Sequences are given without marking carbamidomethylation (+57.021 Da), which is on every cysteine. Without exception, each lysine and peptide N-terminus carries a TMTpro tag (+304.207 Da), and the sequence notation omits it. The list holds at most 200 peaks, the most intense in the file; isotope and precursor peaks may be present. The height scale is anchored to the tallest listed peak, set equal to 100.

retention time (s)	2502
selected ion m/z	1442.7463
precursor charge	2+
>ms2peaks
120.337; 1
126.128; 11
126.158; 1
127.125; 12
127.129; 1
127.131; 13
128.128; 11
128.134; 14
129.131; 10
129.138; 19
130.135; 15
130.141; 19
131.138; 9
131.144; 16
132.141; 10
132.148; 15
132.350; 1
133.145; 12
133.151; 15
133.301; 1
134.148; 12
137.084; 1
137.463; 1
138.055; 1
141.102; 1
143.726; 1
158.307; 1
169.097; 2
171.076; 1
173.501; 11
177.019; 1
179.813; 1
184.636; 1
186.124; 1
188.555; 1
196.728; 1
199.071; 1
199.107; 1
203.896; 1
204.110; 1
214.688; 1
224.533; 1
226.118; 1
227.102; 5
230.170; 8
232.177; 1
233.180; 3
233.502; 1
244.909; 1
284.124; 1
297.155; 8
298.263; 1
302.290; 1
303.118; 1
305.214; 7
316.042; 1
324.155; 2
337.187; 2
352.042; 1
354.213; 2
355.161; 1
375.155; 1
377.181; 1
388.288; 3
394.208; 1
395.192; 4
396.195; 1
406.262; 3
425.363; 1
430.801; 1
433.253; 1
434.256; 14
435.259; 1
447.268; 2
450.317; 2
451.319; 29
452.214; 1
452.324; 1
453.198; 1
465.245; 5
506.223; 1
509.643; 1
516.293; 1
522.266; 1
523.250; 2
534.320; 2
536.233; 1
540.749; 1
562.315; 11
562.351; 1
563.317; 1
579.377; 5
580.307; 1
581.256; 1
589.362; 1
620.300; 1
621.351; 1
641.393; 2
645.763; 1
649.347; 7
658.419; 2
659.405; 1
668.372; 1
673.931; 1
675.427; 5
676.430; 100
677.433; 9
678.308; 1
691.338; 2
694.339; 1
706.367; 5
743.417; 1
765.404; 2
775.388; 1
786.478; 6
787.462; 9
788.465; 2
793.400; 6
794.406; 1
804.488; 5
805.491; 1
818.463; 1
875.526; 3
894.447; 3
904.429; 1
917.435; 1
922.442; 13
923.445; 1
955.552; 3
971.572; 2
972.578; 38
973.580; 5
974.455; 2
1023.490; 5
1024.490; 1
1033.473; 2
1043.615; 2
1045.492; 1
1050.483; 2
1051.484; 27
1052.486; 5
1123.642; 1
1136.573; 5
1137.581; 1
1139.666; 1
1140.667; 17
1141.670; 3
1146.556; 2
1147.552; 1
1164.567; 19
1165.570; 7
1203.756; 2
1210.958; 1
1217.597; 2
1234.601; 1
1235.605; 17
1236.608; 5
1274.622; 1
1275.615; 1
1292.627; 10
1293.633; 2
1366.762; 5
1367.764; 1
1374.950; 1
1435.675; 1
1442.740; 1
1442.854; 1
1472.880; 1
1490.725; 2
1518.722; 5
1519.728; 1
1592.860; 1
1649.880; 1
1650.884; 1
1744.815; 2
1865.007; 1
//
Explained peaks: 451.319 is y1; 579.377 is y2; 676.430 is y3; 804.488 is y4; 875.526 is y5; 972.578 is y6; 1043.615 is y7; 1140.667 is y8; 1366.762 is y10; 1592.860 is y12; 1649.880 is y13; 434.256 is b1; 562.315 is b2; 649.347 is b3; 706.367 is b4; 793.400 is b5; 922.442 is b6; 1051.484 is b7; 1164.567 is b8; 1235.605 is b9; 1292.627 is b10; 1518.722 is b12; 1744.815 is b14; 562.351 is y2-NH3; 658.419 is y3-H2O; 659.405 is y3-NH3; 786.478 is y4-H2O; 787.462 is y4-NH3; 955.552 is y6-NH3; 1123.642 is y8-NH3; 775.388 is b5-H2O; 904.429 is b6-H2O; 1033.473 is b7-H2O; 1146.556 is b8-H2O; 1217.597 is b9-H2O; 1274.622 is b10-H2O; 406.262 is a1; 534.320 is a2; 621.351 is a3; 765.404 is a5; 894.447 is a6; 1023.490 is a7; 1136.573 is a8; 1490.725 is a12; 1442.740 is prec 2+; 141.102 is internal PA-CO; 169.097 is internal PA; 199.107 is internal PE-CO; 226.118 is internal QP; 227.102 is internal PE; 284.124 is internal GPE; 297.155 is internal PAQ; 324.155 is internal PEP; 337.187 is internal PAPA; 355.161 is internal AGPE; 394.208 is internal PAQP; 395.192 is internal PEPA; 453.198 is internal PEPE; 465.245 is internal PAPAQ; 522.266 is internal PAQPQ; 305.214 is tag ion; 126.128 is tag reporter; 127.125 is tag reporter; 127.129 is tag reporter; 127.131 is tag reporter; 128.128 is tag reporter; 128.134 is tag reporter; 129.131 is tag reporter; 129.138 is tag reporter; 130.135 is tag reporter; 130.141 is tag reporter; 131.138 is tag reporter; 131.144 is tag reporter; 132.141 is tag reporter; 132.148 is tag reporter; 133.145 is tag reporter; 133.151 is tag reporter; 134.148 is tag reporter; 396.195 is internal PEPA iso1; 435.259 is b1 iso1; 452.324 is y1 iso1; 563.317 is b2 iso1; 677.433 is y3 iso1; 788.465 is y4-NH3 iso1; 794.406 is b5 iso1; 805.491 is y4 iso1; 923.445 is b6 iso1; 973.580 is y6 iso1; 1024.490 is a7 iso1; 1052.486 is b7 iso1; 1137.581 is a8 iso1; 1141.670 is y8 iso1; 1147.552 is b8-H2O iso1; 1165.570 is b8 iso1; 1236.608 is b9 iso1; 1275.615 is b10-H2O iso1; 1293.633 is b10 iso1; 1367.764 is y10 iso1; 1519.728 is b12 iso1; 1650.884 is y13 iso1
Best candidate: EQSGSEELAGPEPEPAPAQPQK
Match confidence: 99%
Monoisotopic mass: 2883.4747 Da | Mass error: +1.2 ppm | Share of listed intensity explained: 88% | From protein: Zinc finger protein 512 (Zfp512, A0A8I6A0X6) | Measured neutral mass: 2883.478 Da | Order taken from the database: P11-E12, P13-E14

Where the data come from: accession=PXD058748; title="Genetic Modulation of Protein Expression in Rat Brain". Sample source (organism): Rattus norvegicus. Experimental condition: material: whole brain. The proteins had been digested by trypsin. Fragmentation by HCD; spectra measured on Orbitrap Fusion.